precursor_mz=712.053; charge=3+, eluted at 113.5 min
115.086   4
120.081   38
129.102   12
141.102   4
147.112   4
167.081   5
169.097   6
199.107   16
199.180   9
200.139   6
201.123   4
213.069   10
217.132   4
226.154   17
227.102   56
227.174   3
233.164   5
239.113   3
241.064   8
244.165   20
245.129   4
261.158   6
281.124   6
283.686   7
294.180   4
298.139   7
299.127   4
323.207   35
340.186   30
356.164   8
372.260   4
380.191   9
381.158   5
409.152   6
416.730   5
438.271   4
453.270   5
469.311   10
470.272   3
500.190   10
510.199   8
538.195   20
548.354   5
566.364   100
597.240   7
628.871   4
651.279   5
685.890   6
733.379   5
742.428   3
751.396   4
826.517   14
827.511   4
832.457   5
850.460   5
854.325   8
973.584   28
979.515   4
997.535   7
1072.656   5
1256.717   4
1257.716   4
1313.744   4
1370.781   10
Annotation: {"147.11": "y1 +K", "244.17": "y2 +P", "372.26": "y3 +K", "469.31": "y4 +P", "566.36": "y5 +P", "283.69": "y5++", "826.52": "y7 +LF", "973.58": "y8 +F", "1072.66": "y9 +V", "628.87": "y11++ +PS", "1370.78": "y13 +GG", "685.89": "y13++", "742.43": "y14++ +L", "241.06": "b2 +C[Pyro-carbamidomethyl]P", "409.15": "b4 +AP", "538.20": "b5 +E", "651.28": "b6 +L", "129.10": "y1-H2O", "226.15": "y2-H2O", "213.07": "a2", "381.16": "a4", "510.20": "a5", "141.10": "int(PA-CO)", "169.10": "int(PA)", "199.11": "int(PE-CO)", "199.18": "int(LL-CO)", "217.13": "int(FP-CO)", "227.10": "int(PE)", "227.17": "int(LL)", "233.16": "int(FL-CO)", "245.13": "int(FP)", "261.16": "int(FL)", "298.14": "int(APE)", "323.21": "int(PPK)", "340.19": "int(PEL)", "453.27": "int(PELL)", "470.27": "int(FPPK)", "120.08": "Imm-F"}
Putative IDs:
- C[Pyro-carbamidomethyl]PAPELLGGPSVFLFPPKPK [moderate, 75%]

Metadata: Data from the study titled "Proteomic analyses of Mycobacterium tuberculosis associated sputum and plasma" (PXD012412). Species in the dataset: Mycobacterium tuberculosis and Homo sapiens. Sample details: extract: FASP tryptic digest. Digestion protease: trypsin. The spectra come from Q Exactive, and fragmentation was by HCD.